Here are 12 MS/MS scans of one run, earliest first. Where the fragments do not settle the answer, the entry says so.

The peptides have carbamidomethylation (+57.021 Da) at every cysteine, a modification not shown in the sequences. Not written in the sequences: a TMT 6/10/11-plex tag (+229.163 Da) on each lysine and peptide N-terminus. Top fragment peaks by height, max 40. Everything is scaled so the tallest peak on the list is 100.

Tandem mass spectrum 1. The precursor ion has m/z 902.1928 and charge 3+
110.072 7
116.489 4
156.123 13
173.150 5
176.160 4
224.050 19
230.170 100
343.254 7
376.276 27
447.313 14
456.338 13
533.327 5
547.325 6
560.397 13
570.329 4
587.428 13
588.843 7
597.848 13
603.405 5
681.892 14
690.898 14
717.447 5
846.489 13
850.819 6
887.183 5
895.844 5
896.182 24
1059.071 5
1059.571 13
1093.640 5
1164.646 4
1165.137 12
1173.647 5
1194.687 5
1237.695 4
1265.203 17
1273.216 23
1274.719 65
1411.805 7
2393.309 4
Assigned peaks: imm. H = 110.07, cleaved tag = 230.17, y1 = 376.28, b6^2 = 547.33, y7^2 = 570.33, b1 = 587.43, b7-H2O^2 = 588.84, b7^2 = 597.85, y3 = 603.41, b9-H2O^2 = 681.89, b9^2 = 690.90, y4 = 717.45, y5 = 846.49, precursor-H2O^3 = 895.84, precursor-NH3^3 = 896.18, y17^2 = 1059.07, y17^2 M+1 = 1059.57, b6 = 1093.64, b17^2 = 1164.65, b17^2 M+1 = 1165.14, b7 = 1194.69
Best candidate: KGSSFQTVSALHRENLNK isolated at M+1
Certainty: secure
Explained intensity: 56%

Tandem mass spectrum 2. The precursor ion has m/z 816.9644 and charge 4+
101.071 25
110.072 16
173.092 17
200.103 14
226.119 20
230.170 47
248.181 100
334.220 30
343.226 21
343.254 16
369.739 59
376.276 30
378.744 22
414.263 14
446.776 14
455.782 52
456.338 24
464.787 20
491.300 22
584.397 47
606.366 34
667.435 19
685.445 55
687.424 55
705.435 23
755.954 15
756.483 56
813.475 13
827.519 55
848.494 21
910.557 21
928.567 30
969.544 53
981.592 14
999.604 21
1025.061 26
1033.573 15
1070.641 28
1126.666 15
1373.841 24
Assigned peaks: imm. Q = 101.07, imm. H = 110.07, cleaved tag = 230.17, b1 = 343.25, y1 = 376.28, b2 = 456.34, b6^2 = 491.30, y3 = 606.37, b6 = 981.59
Best candidate: IITRHMAAPLIGQLTRHEIEM[Oxidation]TEK isolated at M+2
Certainty: uncertain

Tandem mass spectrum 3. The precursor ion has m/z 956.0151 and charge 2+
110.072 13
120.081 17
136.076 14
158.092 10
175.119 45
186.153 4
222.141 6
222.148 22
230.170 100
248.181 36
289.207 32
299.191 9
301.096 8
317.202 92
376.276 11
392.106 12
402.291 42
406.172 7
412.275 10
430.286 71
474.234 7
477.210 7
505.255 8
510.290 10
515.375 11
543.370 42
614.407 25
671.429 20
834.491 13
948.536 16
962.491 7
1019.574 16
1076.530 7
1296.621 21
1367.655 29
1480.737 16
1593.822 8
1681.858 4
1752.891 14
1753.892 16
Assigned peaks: imm. Y = 136.08, y1-NH3 = 158.09, y1 = 175.12, cleaved tag = 230.17, a1 = 289.21, b1 = 317.20, int(CCA) = 392.11, a2 = 402.29, int(AGYN) = 406.17, b2-H2O = 412.28, b2 = 430.29, y4 = 505.26, a3 = 515.38, b3 = 543.37, b4 = 614.41, b5 = 671.43, b6 = 834.49, b7 = 948.54, y8 = 962.49, b8 = 1019.57, y9 = 1076.53, y11 = 1296.62, y12 = 1367.66, y13 = 1480.74, y14 = 1593.82
Best candidate: SIIAGYNAILCCAVR isolated at M+1
Certainty: secure
Explained intensity: 78% | Species: Mus musculus

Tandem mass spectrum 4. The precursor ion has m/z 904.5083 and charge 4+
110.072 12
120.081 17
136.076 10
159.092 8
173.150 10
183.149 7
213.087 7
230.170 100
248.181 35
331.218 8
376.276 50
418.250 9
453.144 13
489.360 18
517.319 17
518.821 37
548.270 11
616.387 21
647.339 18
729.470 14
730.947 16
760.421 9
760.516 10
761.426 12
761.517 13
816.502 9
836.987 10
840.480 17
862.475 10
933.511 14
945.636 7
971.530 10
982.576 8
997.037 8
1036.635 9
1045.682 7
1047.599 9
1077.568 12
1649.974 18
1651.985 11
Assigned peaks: imm. F = 120.08, imm. Y = 136.08, imm. W = 159.09, int(PD) = 213.09, cleaved tag = 230.17, b1 = 331.22, y1 = 376.28, b2 = 418.25, b3 = 517.32, y6^2 = 518.82, b4 = 616.39, b5 = 729.47, b9^2 = 730.95, b6 = 816.50, b11^2 = 836.99, y13^2 = 840.48, y20^3 = 933.51, y15^2 = 971.53, y6 = 1036.64, y17^2 = 1077.57
Best candidate: TSVVLSWTKPDFDGGSIITDYLVERK isolated at M+1
Certainty: probable
Explained intensity: 62% | Species: Mus musculus

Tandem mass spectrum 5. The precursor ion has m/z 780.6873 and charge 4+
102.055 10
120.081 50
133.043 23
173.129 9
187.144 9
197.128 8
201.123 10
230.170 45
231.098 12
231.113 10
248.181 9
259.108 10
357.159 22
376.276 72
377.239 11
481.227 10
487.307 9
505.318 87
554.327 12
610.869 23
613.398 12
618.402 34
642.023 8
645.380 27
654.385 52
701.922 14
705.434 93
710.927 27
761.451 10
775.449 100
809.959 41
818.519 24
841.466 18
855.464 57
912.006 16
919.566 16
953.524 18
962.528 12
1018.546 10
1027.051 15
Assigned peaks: imm. E = 102.06, imm. F = 120.08, imm. C(cam) = 133.04, int(SL-CO) = 173.13, int(PV) = 197.13, int(SL) = 201.12, cleaved tag = 230.17, int(TE) = 231.10, y1 = 376.28, y2-H2O = 487.31, y2 = 505.32, b8^2 = 554.33, b9^2 = 610.87, b3 = 613.40, y3 = 618.40, b10-H2O^2 = 645.38, b10^2 = 654.39, b11-H2O^2 = 701.92, y4 = 705.43, b11^2 = 710.93, b12^2 = 775.45, y5 = 818.52, b13^2 = 855.46, b14^2 = 912.01, y6 = 919.57, b15-H2O^2 = 953.52, b15^2 = 962.53, b16-NH3^2 = 1018.55, b16^2 = 1027.05
Best candidate: LRNPPVNSLSLECLTEFTISLEK isolated at M+1
Certainty: secure
Explained intensity: 85% | Species: Mus musculus

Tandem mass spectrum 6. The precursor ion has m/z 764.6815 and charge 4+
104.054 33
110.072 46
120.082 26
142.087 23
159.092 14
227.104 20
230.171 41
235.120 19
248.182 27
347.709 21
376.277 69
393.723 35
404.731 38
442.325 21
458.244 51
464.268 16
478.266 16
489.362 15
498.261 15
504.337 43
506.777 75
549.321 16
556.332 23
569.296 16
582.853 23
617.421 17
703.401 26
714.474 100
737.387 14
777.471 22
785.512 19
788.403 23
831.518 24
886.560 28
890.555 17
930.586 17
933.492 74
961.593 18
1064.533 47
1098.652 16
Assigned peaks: imm. M = 104.05, imm. F = 120.08, int(PE) = 227.10, cleaved tag = 230.17, y1 = 376.28, int(PESAL) = 498.26, y2 = 504.34, b4 = 556.33, int(PESALA) = 569.30, y3 = 617.42, b5 = 703.40, y4 = 714.47, y5 = 785.51, y6 = 886.56, b7 = 933.49, b8 = 1064.53
Best candidate: GPTAFTEMLAAPAPESALAITAPIQK isolated at M+1
Certainty: probable
Explained intensity: 50% | Species: Mus musculus

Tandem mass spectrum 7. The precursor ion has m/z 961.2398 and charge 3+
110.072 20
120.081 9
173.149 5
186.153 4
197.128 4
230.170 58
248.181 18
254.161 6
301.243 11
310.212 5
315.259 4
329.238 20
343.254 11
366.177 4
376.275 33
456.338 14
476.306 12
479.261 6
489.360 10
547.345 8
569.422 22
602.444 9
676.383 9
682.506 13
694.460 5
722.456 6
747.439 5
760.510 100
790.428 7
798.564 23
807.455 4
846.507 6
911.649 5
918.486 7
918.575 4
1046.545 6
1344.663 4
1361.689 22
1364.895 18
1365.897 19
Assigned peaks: imm. F = 120.08, int(PV) = 197.13, cleaved tag = 230.17, int(PR) = 254.16, a1 = 301.24, int(LPV) = 310.21, b1 = 329.24, y1 = 376.28, b2 = 476.31, y2 = 489.36, b3 = 547.35, y3 = 602.44, b4 = 676.38, int(PRELLL) = 722.46, y11^2 = 760.51, b5 = 790.43, y5 = 798.56, y6 = 911.65, b6 = 918.49, b8 = 1046.55, b11-NH3 = 1344.66, b11 = 1361.69
Best candidate: VFAENQAGLSDPRELLLPVLIK isolated at M+1
Certainty: secure
Explained intensity: 67% | Species: Mus musculus

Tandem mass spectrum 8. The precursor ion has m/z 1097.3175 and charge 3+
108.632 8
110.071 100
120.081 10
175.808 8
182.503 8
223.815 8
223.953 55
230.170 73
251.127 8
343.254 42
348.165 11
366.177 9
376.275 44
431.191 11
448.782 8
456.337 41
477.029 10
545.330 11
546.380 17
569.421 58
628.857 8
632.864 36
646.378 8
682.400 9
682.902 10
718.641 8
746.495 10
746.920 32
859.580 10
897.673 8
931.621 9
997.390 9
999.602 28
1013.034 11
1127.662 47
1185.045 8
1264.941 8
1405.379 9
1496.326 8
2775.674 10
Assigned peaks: imm. H = 110.07, imm. F = 120.08, cleaved tag = 230.17, b1 = 343.25, int(HVE-H2O) = 348.17, int(HVE) = 366.18, y1 = 376.28, int(PFAD) = 431.19, b2 = 456.34, y3 = 546.38, b3 = 569.42, b9^2 = 632.86, b10^2 = 682.40, b10^2 M+1 = 682.90, y5 = 746.50, b11^2 = 746.92, y6 = 859.58, b7 = 999.60, b8 = 1127.66
Best candidate: LLLPFADQHVEIPSLTAGNIALTVGLK isolated at M+1
Certainty: probable
Explained intensity: 72% | Species: Mus musculus

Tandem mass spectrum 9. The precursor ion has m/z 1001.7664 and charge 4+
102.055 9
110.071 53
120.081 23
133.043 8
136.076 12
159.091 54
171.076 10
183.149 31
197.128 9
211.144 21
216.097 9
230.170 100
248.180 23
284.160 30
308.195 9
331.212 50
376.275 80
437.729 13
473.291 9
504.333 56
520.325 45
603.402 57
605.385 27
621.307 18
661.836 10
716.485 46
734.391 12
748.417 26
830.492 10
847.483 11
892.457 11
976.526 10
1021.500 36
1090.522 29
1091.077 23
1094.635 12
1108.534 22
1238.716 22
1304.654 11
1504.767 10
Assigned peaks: imm. E = 102.06, imm. F = 120.08, imm. C(cam) = 133.04, imm. Y = 136.08, imm. W = 159.09, int(PL-CO) = 183.15, int(PL) = 211.14, int(TN) = 216.10, cleaved tag = 230.17, int(PPL) = 308.20, y1 = 376.28, y2 = 504.33, y3 = 603.40, b3 = 621.31, y4 = 716.49, b4 = 734.39, b6 = 892.46, b7 = 1021.50, b8-H2O = 1090.52, y17^2 = 1091.08, y7 = 1094.64, b8 = 1108.53, b10-H2O = 1304.65, b12-H2O = 1504.77
Best candidate: FDEISAESITLSWN[Deamidated]PPLYTGGCQITNYIVQK
Certainty: uncertain
Runners-up: FDEISAESITLSWNPPLYTGGCQITNYIVQK isolated at M+1, outside chance
The extra dalton could be deamidation or an isotope peak.
Species: Mus musculus

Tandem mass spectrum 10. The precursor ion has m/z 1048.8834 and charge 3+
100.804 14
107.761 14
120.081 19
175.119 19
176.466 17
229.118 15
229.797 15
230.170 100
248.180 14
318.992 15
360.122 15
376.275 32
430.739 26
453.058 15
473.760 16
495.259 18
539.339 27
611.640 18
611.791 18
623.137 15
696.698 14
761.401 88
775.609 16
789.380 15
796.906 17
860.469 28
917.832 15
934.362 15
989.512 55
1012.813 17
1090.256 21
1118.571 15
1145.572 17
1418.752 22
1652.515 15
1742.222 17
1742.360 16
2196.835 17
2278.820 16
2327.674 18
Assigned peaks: imm. F = 120.08, cleaved tag = 230.17, int(PM[Oxidation]D) = 360.12, y1 = 376.28, y2 = 539.34, b5 = 761.40, b6 = 860.47, b7 = 989.51
Best candidate: FSPAEVEQLFALTPM[Oxidation]DLAGNIDYK isolated at M+1
Certainty: outside chance
Runners-up: FSPAEVEQ[Deamidated]LFALTPM[Oxidation]DLAGNIDYK, outside chance
The extra dalton could be deamidation or an isotope peak.

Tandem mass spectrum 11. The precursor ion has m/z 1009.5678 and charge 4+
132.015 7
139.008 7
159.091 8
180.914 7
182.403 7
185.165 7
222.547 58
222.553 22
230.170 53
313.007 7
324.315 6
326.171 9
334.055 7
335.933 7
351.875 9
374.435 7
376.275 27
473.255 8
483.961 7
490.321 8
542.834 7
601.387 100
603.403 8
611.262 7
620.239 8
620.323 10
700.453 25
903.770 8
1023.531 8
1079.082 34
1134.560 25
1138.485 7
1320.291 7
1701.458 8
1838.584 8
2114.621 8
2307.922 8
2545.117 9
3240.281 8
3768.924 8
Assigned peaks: cleaved tag = 230.17, int(PEV) = 326.17, y1 = 376.28, b2 = 473.26, y3 = 601.39, b3 = 620.32, y4 = 700.45, b14^2 = 1079.08, b8 = 1134.56
Best candidate: QDFLTGDQLLFEYKPEVIAEALNQLVPQK isolated at M+1
Certainty: favoured
Runners-up: QDFLTGDQLLFEYKPEVIAEALN[Deamidated]QLVPQK, outside chance
The extra dalton could be deamidation or an isotope peak.
Species: Mus musculus

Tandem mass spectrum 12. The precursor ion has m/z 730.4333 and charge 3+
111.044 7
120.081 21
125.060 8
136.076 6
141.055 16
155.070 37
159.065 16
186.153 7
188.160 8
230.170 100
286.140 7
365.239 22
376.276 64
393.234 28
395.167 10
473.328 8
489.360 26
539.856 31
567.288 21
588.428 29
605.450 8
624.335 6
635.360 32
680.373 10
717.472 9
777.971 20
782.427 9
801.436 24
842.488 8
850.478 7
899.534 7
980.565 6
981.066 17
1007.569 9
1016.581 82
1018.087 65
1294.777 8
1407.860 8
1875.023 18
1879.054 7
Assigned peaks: imm. F = 120.08, imm. Y = 136.08, cleaved tag = 230.17, a1 = 365.24, y1 = 376.28, b1 = 393.23, y2 = 489.36, y7^2 = 539.86, y3 = 588.43, b3 = 635.36, y11^2 = 777.97, b4 = 782.43, y12^2 = 842.49, y9 = 1294.78, y10 = 1407.86
Best candidate: YLEFISEIIIEVLK plus a sodium ion in place of a proton (+21.982 Da), site not determined
Certainty: probable
Species: Mus musculus

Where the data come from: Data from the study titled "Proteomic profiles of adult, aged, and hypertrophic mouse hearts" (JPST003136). Sample source (organism): Mus musculus. The sample: strain: C57BL/6J; material: heart left ventricle. Protein cleavage by trypsin. Mass spectrometer Q Exactive, fragmentation HCD.